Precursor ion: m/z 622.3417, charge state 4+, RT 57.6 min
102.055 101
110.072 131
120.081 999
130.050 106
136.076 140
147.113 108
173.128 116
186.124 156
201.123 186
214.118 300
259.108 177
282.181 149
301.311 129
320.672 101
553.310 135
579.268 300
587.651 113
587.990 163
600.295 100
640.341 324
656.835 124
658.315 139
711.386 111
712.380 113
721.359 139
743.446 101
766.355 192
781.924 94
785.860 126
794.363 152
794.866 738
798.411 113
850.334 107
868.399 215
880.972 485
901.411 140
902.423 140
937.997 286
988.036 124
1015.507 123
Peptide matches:
#1 ISVVNVNPTNIRPHSDTPEIRK [0.90]
PTMs: none
Elemental formula: C107H180N34O34
Monoisotopic mass: 2485.3401 Da
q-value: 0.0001
Source protein: Traf2 and NCK-interacting protein kinase (Tnik, P83510)
Location: 983-1004
Protein's organism: Mus musculus
Measured neutral mass: 2485.338 Da
Order not shown by the fragments: I1-S2, V3-V6, P8-T9, N10-D16, T17-R21
Peak assignments:
102.055 101 Imm-E
110.072 131 Imm-H
120.081 999 ?
130.050 106 ?
136.076 140 ?
147.113 108 y1
173.128 116 a2
186.124 156 ?
201.123 186 b2
214.118 300 ?
259.108 177 ?
282.181 149 b3-H2O
301.311 129 ?
320.672 101 ?
553.310 135 ?
579.268 300 ?
587.651 113 y15^3
587.990 163 y15^3 M+1
600.295 100 ?
640.341 324 ?
656.835 124 ?
658.315 139 ?
711.386 111 ?
712.380 113 ?
721.359 139 ?
743.446 101 y6
766.355 192 ?
781.924 94 y13^2
785.860 126 ?
794.363 152 ?
794.866 738 ?
798.411 113 ?
850.334 107 ?
868.399 215 ?
880.972 485 y15^2
901.411 140 ?
902.423 140 ?
937.997 286 y16^2
988.036 124 ?
1015.507 123 ?

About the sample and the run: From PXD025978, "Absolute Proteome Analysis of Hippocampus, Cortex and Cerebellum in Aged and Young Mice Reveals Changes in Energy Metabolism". The sample was sourced from Mus musculus. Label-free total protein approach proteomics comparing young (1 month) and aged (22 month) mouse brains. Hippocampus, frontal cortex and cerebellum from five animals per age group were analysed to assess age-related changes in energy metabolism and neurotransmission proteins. Recorded for this sample: strain: C57BL/10J; extract: SDS lysate, MED FASP LysC and trypsin digest. Digested with trypsin. Fragment spectra were generated by HCD and measured on Q Exactive HF.